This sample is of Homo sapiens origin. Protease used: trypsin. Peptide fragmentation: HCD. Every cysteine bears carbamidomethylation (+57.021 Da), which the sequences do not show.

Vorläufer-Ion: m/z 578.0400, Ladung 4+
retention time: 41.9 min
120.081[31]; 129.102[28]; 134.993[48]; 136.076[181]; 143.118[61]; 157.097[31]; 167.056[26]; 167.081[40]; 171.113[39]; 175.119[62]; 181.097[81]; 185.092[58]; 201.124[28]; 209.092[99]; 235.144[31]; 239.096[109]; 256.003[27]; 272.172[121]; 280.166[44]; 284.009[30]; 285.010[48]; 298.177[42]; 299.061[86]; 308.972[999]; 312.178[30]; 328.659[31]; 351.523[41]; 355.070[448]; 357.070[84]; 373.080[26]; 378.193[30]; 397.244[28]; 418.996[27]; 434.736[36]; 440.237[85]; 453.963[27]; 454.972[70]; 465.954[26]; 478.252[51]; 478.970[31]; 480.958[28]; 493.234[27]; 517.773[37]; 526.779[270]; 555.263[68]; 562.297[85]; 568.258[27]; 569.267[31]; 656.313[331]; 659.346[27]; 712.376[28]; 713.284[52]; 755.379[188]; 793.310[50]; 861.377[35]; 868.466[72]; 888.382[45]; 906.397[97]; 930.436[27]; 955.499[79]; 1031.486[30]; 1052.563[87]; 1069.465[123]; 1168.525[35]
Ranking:
* EPTGDSHSLYVAPSLVTDQHR (90%)
PTMs: none | Monoisotopic mass: 2308.1084 Da | Intensity explained: 46% | Species: Homo sapiens
Marked peaks:
120.081[31] (?); 129.102[28] (?); 134.993[48] (?); 136.076[181] (Y immonium); 143.118[61] (internal VA-CO); 157.097[31] (internal PS-CO); 167.056[26] (?); 167.081[40] (internal PS-H2O); 171.113[39] (internal VA); 175.119[62] (y1); 181.097[81] (?); 185.092[58] (internal PS); 201.124[28] (internal SL); 209.092[99] (b2-H2O); 235.144[31] (?); 239.096[109] (?); 256.003[27] (?); 272.172[121] (?); 280.166[44] (internal PSL-H2O); 284.009[30] (?); 285.010[48] (?); 298.177[42] (internal PSL); 299.061[86] (?); 308.972[999] (?); 312.178[30] (y2); 328.659[31] (y5(2+)); 351.523[41] (y9(3+)); 355.070[448] (?); 357.070[84] (?); 373.080[26] (?); 378.193[30] (y6(2+)); 397.244[28] (internal PSLV); 418.996[27] (?); 434.736[36] (y7(2+)); 440.237[85] (y3); 453.963[27] (?); 454.972[70] (?); 465.954[26] (?); 478.252[51] (y8(2+)); 478.970[31] (?); 480.958[28] (?); 493.234[27] (?); 517.773[37] (y9-H2O(2+)); 526.779[270] (y9(2+)); 555.263[68] (y4); 562.297[85] (y10(2+)); 568.258[27] (?); 569.267[31] (?); 656.313[331] (y5); 659.346[27] (?); 712.376[28] (?); 713.284[52] (?); 755.379[188] (y6); 793.310[50] (b8-H2O); 861.377[35] (?); 868.466[72] (y7); 888.382[45] (?); 906.397[97] (b9-H2O); 930.436[27] (?); 955.499[79] (y8); 1031.486[30] (?); 1052.563[87] (?); 1069.465[123] (b10-H2O); 1168.525[35] (b11-H2O)